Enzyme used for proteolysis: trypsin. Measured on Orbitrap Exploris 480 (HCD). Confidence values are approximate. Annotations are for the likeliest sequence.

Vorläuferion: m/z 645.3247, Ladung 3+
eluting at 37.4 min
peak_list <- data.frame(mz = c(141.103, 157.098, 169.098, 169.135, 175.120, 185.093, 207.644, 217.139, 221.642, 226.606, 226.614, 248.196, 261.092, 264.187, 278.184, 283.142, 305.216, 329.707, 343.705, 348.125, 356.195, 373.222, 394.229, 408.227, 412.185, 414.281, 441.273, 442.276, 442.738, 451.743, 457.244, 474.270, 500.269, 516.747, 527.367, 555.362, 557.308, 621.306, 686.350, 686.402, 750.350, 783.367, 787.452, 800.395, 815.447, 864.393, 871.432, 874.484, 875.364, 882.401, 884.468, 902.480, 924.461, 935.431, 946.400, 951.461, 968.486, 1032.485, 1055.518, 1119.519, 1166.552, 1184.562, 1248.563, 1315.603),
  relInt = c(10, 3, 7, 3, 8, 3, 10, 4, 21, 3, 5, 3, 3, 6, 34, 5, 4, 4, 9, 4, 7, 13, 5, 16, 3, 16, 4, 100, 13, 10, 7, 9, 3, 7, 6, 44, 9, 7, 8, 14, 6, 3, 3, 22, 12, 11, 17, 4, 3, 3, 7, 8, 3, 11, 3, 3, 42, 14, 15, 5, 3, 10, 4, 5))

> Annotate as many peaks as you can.
175.12 (y1 +R) | 373.22 (y3 +PT) | 474.27 (y4 +T) | 621.31 (y5 +M(+15.99)) | 750.35 (y6 +E) | 864.39 (y7 +N) | 935.43 (y8 +A) | 1032.49 (y9 +P) | 516.75 (y9^2) | 1119.52 (y10 +S) | 1248.56 (y11 +E) | 442.28 (b1 +(+304.21)-H) | 221.64 (b1^2) | 555.36 (b2 +L) | 278.18 (b2^2) | 686.40 (b3 +M) | 343.71 (b3^2) | 815.45 (b4 +E) | 408.23 (b4^2) | 902.48 (b5 +S) | 451.74 (b5^2) | 500.27 (b6^2 +P) | 356.20 (y3-17) | 457.24 (y4-17) | 557.31 (y5-64) | 686.35 (y6-64) | 800.40 (y7-64) | 871.43 (y8-64) | 968.49 (y9-64) | 1055.52 (y10-64) | 1184.56 (y11-64) | 1315.60 (y12-64) | 884.47 (b5-18) | 442.74 (b5-18^2) | 414.28 (a1) | 527.37 (a2) | 787.45 (a4) | 874.48 (a5) | 141.10 (internal-PA-28) | 157.10 (internal-SP-28) | 169.10 (internal-PA) | 185.09 (internal-SP) | 261.09 (internal-ME) | 283.14 (internal-PAN) | 348.13 (internal-MES) | 412.19 (internal-PANE) | 305.22 (cleaved tag)

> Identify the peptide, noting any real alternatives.
(+304.21)-HLMESPANEM(+15.99)TPTR, 0.99

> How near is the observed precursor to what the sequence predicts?
The calculated m/z comes out at 645.3192, for an error of +8.5 ppm.